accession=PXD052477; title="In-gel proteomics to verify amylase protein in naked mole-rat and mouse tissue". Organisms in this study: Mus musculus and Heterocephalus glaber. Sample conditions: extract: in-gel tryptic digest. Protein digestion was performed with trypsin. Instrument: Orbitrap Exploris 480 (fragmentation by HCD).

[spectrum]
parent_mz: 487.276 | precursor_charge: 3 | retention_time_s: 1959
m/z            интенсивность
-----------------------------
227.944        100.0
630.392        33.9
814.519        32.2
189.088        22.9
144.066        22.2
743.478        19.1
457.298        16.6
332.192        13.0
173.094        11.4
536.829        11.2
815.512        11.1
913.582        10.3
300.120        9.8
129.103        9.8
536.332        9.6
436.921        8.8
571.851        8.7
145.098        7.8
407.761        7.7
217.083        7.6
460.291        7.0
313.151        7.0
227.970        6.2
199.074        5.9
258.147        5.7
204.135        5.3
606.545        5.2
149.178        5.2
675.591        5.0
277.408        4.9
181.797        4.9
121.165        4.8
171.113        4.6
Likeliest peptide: DTTASAVALGLKQGK
Assignment confidence: secure, 99%
Modifications: none; Formula: C62H110N18O22; Theoretical neutral mass: 1458.8042 Da; Intensity explained: 58%; Backbone bonds with an ion: 10 of 14; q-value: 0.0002; Protein: Trifunctional enzyme subunit alpha, mitochondrial (HADHA, G5CBK7); Position in protein: 520-534; Protein's organism: Heterocephalus glaber; Neutral mass: 1458.806 Da; Residues the ladder does not order: D1-T2, S5-A6, G10-L11, G14-K15
Fragment matches: y(1)-18 129.103 | int TA-28 145.098 | int AV 171.113 | int TA 173.094 | a(2) 189.088 | b(2)-18 199.074 | y(2) 204.135 | b(2) 217.083 | int SAV 258.147 | b(3)-18 300.120 | y(3) 332.192 | y(8)^2 407.761 | y(9)^2 457.298 | y(4) 460.291 | y(11)^2 536.332 | y(11)^2 13C 536.829 | y(12)^2 571.851 | y(6) 630.392 | y(7) 743.478 | y(8) 814.519 | y(9) 913.582